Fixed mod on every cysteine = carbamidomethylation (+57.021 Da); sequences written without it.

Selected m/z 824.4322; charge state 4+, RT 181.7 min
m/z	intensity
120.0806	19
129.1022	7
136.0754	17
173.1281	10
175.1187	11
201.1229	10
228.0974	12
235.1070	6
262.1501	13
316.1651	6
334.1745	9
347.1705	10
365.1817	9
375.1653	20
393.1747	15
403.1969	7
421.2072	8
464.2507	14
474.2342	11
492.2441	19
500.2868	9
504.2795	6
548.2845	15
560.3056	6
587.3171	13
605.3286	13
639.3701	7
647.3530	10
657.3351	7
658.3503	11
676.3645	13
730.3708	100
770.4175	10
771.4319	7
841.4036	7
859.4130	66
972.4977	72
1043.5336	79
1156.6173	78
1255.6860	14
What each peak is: 120.08 imm F, 173.13 a2, 175.12 y1, 201.12 b2, 235.11 internal SF, 262.15 y2, 316.17 internal SFV-H2O, 334.17 internal SFV, 393.17 internal ASSF, 421.21 y7-H2O++, 504.28 y4, 730.37 y6, 841.40 y7-H2O, 859.41 y7, 972.50 y8, 1043.53 y9, 1156.62 y10, 1255.69 y11
Suggested sequence: VTAEVVLVHPGGGSTSRASSFVLALEPELESR [probable]
Formula: C144H236N40O48
Calculated mass: 3293.7256 Da
Precursor error: -7.8 ppm
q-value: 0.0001
Species: Mus musculus
Measured neutral mass: 3293.700 Da

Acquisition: The study's record names Homo sapiens and Mus musculus. Recorded for this sample: material: heart; time: neonatal (postnatal day 1); extract: mitochondria-enriched protein extract. The protease used was trypsin. Instrument: Q Exactive.